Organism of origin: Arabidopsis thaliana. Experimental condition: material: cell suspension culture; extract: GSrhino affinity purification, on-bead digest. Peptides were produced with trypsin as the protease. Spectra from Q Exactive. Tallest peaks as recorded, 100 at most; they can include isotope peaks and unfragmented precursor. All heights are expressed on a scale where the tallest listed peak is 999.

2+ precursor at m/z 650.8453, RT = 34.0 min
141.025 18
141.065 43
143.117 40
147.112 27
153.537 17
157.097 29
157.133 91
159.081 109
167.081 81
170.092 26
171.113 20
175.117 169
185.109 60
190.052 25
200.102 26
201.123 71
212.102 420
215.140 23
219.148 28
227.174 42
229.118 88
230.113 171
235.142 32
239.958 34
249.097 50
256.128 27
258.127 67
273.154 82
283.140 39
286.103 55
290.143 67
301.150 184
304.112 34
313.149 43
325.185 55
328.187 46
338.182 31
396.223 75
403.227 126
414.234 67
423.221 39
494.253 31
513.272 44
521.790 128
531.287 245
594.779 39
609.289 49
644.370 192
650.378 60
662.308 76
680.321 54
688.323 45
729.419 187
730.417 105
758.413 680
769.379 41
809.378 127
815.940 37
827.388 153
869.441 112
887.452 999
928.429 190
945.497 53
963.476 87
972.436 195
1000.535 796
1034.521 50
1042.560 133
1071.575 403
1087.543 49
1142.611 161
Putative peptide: ASAALENLQLDR (0.99)
Modifications: none; Intensity explained: 63%; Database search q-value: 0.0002; Precursor neutral mass: 1299.676 Da; Residues the ladder does not order: A1-S2
Ions assigned: 141.065 [b2-H2O]; 175.117 [y1]; 201.123 [internal LD-CO]; 212.102 [b3-H2O]; 229.118 [internal LD]; 230.113 [b3]; 273.154 [a4]; 283.140 [b4-H2O]; 290.143 [y2]; 301.150 [b4]; 396.223 [b5-H2O]; 403.227 [y3]; 414.234 [b5]; 513.272 [y4-H2O]; 531.287 [y4]; 644.370 [y5]; 758.413 [y6]; 869.441 [y7-H2O]; 887.452 [y7]; 1000.535 [y8]; 1071.575 [y9]; 1142.611 [y10]
Likely also present: SSEATFADAFEK (2+), giving 147.112 [y1]; 304.112 [b3]; 423.221 [y3]; 609.289 [y5]; 680.321 [y6]; 827.388 [y7]